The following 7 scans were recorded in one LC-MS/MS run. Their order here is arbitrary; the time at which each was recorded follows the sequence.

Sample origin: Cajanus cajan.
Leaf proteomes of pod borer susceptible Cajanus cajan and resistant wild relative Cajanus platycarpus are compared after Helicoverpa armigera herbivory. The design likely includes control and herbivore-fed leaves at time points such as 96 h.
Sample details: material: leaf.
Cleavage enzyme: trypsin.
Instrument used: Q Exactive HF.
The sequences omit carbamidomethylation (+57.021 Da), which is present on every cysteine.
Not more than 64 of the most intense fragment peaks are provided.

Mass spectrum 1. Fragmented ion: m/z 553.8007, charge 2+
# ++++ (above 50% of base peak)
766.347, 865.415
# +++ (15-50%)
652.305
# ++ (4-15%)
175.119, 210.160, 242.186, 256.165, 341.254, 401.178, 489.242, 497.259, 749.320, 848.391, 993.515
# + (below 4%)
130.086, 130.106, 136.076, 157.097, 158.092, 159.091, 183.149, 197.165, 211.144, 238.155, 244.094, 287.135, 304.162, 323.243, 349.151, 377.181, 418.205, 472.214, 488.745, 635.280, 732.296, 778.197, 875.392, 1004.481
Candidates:
* IKVNYANER - 0.99
Fragment matches: y1 (175.119) | y2 (304.162) | y3 (418.205) | y4 (489.242) | y5 (652.305) | y6 (766.347) | y7 (865.415) | y8 (993.515) | y8(2+) (497.259) | b2 (242.186) | b3 (341.254) | y1-NH3 (158.092) | y2-NH3 (287.135) | y3-NH3 (401.178) | y4-NH3 (472.214) | y5-NH3 (635.280) | y6-NH3 (749.320) | y7-NH3 (848.391) | y8-NH3(2+) (488.745) | b3-H2O (323.243) | int NE (244.094) | int NYA (349.151) | int VNY (377.181) | Imm-Y (136.076)
RT: 30.4 min

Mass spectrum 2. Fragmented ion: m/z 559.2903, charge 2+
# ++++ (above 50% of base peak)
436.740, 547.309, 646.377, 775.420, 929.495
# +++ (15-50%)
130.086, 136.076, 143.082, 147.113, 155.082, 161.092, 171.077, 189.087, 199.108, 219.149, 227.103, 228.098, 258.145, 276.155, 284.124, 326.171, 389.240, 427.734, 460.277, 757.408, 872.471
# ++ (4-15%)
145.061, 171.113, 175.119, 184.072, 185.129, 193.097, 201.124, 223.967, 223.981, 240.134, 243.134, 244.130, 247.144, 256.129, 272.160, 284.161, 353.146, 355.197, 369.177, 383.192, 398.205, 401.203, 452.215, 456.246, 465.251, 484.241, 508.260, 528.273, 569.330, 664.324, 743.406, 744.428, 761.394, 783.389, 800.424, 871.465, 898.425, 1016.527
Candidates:
* TSGPEVSALEK - 0.99
Fragment matches: y1 (147.113) | y2 (276.155) | y3 (389.240) | y4 (460.277) | y5 (547.309) | y6 (646.377) | y7 (775.420) | y8 (872.471) | y8(2+) (436.740) | y9 (929.495) | y9(2+) (465.251) | y10 (1016.527) | b2 (189.087) | y1-NH3 (130.086) | y2-H2O (258.145) | y7-H2O (757.408) | y8-H2O(2+) (427.734) | y9-H2O(2+) (456.246) | b2-H2O (171.077) | b3-H2O (228.098) | a2 (161.092) | int SG (145.061) | int GP (155.082) | int AL (185.129) | int PE-CO (199.108) | int PE (227.103) | int LE (243.134) | int SAL (272.160) | int GPE (284.124) | int PEV (326.171) | int GPEV (383.192) | int SALE (401.203) | int PEVSA (484.241)
RT: 42.3 min

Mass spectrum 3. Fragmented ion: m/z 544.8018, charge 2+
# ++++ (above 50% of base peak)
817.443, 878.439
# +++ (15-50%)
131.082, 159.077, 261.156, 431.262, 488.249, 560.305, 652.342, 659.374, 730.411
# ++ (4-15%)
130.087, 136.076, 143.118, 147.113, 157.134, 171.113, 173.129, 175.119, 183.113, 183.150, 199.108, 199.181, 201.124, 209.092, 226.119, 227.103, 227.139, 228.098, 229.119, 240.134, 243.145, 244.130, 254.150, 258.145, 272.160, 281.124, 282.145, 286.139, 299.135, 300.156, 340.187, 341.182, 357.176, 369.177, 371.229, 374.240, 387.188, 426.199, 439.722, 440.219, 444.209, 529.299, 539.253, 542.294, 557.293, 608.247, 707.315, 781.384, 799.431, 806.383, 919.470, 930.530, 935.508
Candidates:
* SAISAVEGINK - 0.99
Fragment matches: y1 (147.113) | y2 (261.156) | y3 (374.240) | y4 (431.262) | y5 (560.305) | y6 (659.374) | y7 (730.411) | y8 (817.443) | y9 (930.530) | b2 (159.077) | b3 (272.160) | b6 (529.299) | y1-NH3 (130.087) | y2-H2O (243.145) | y2-NH3 (244.130) | y5-H2O (542.294) | y8-H2O (799.431) | b3-H2O (254.150) | b4-H2O (341.182) | a2 (131.082) | int AV-CO (143.118) | int AV (171.113) | int IS-CO (173.129) | int IS-H2O (183.113) | int IS (201.124) | int VE (229.119) | int SAV-H2O (240.134) | int SAV (258.145) | int AVE-H2O (282.145) | int VEG (286.139) | int AVE (300.156) | int AVEG (357.176) | int ISAV (371.229) | int SAVE (387.188)
RT: 51.1 min

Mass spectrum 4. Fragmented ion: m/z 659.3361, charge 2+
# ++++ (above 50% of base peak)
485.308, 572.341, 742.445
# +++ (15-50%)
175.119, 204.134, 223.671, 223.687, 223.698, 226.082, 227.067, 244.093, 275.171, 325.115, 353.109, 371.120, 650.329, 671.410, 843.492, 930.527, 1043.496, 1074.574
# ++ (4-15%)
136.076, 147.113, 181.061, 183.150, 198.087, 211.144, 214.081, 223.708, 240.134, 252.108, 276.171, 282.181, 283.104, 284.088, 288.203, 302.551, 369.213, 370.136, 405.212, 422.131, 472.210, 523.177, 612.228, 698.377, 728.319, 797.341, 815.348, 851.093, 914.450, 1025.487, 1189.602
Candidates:
* QN(deam)GSSTAVSPLAGK - 0.99
Fragment matches: y1 (147.113) | y2 (204.134) | y3 (275.171) | y5 (485.308) | y6 (572.341) | y7 (671.410) | y8 (742.445) | y9 (843.492) | y10 (930.527) | y12 (1074.574) | y13 (1189.602) | b2 (244.093) | b11 (1043.496) | b2-H2O (226.082) | b2-NH3 (227.067) | b3-H2O (283.104) | b3-NH3 (284.088) | b4-H2O (370.136) | b4-NH3 (371.120) | b8-H2O (728.319) | b9-H2O (815.348) | b11-H2O (1025.487) | precursor-H2O(2+) (650.329) | int PL-CO (183.150) | int PL (211.144) | int PLA (282.181) | int SPLA (369.213)
RT: 39.5 min

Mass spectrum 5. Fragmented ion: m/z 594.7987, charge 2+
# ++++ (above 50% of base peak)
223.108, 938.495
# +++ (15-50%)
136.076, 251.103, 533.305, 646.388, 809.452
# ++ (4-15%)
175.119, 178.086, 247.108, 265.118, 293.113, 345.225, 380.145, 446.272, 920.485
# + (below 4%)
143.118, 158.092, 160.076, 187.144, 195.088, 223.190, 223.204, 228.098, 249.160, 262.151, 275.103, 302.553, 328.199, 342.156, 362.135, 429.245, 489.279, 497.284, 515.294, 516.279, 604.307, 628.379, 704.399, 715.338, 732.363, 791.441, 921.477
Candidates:
* SYEYLSTGLR - 0.99
Fragment matches: y1 (175.119) | y3 (345.225) | y4 (446.272) | y5 (533.305) | y6 (646.388) | y7 (809.452) | y8 (938.495) | b2 (251.103) | b3 (380.145) | y1-NH3 (158.092) | y3-NH3 (328.199) | y4-NH3 (429.245) | y5-H2O (515.294) | y5-NH3 (516.279) | y6-H2O (628.379) | y7-H2O (791.441) | y8-H2O (920.485) | y8-NH3 (921.477) | b3-H2O (362.135) | a2 (223.108) | int YE-CO (265.118) | int YE-H2O (275.103) | int YE (293.113) | Imm-Y (136.076)
RT: 60.7 min

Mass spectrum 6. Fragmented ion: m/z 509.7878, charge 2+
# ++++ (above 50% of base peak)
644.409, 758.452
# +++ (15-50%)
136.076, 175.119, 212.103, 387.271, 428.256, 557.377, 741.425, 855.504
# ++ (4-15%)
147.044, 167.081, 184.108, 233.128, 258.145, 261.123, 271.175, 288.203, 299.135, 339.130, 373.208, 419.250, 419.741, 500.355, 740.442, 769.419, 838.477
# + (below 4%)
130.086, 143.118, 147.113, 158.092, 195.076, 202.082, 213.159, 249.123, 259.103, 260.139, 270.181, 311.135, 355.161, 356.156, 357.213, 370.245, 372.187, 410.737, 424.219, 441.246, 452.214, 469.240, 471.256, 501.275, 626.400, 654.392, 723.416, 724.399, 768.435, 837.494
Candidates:
* YPNSGIVLR - 0.99
Fragment matches: y1 (175.119) | y2 (288.203) | y3 (387.271) | y4 (500.355) | y5 (557.377) | y6 (644.409) | y7 (758.452) | y8 (855.504) | y8(2+) (428.256) | b2 (261.123) | y1-NH3 (158.092) | y2-NH3 (271.175) | y3-NH3 (370.245) | y6-H2O (626.400) | y7-H2O (740.442) | y7-NH3 (741.425) | y8-H2O (837.494) | y8-NH3 (838.477) | y8-H2O(2+) (419.250) | y8-NH3(2+) (419.741) | a2 (233.128) | precursor-NH3(2+) (501.275) | int PN-CO (184.108) | int NS (202.082) | int PN (212.103) | int IV (213.159) | int SGI (258.145) | int NSG (259.103) | int GIV (270.181) | int PNS (299.135) | int PNSG (356.156) | int SGIV (357.213) | int NSGI (372.187) | int PNSGI (469.240) | Imm-Y (136.076)
RT: 53.8 min

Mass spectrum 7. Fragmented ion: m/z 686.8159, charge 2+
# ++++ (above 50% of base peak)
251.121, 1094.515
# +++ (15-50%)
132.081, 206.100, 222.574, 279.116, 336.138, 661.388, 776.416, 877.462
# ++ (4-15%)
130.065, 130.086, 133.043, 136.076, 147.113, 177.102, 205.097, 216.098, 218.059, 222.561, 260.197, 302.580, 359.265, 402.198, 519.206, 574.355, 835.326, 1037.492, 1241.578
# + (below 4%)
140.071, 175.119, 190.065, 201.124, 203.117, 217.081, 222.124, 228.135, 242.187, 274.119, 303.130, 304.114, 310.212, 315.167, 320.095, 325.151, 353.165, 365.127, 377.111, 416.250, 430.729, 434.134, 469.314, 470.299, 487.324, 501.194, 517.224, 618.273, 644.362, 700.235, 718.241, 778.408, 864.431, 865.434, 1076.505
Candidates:
* MFGCTDSSQVLK - 0.99
Fragment matches: y1 (147.113) | y2 (260.197) | y3 (359.265) | y4 (487.324) | y5 (574.355) | y6 (661.388) | y7 (776.416) | y8 (877.462) | y9 (1037.492) | y10 (1094.515) | y11 (1241.578) | b2 (279.116) | b3 (336.138) | y1-NH3 (130.086) | y2-H2O (242.187) | y4-H2O (469.314) | y4-NH3 (470.299) | y6-NH3 (644.362) | y10-H2O (1076.505) | a2 (251.121) | int FG-CO (177.102) | int GC-CO (190.065) | int FG (205.097) | int SQ (216.098) | int TD (217.081) | int GC (218.059) | int QV (228.135) | int SSQ (303.130) | int TDS (304.114) | int SQV (315.167) | int FGC (365.127) | int CTD (377.111) | int SSQV (402.198) | int GCTD (434.134) | Imm-C(cam) (133.043)
RT: 57.8 min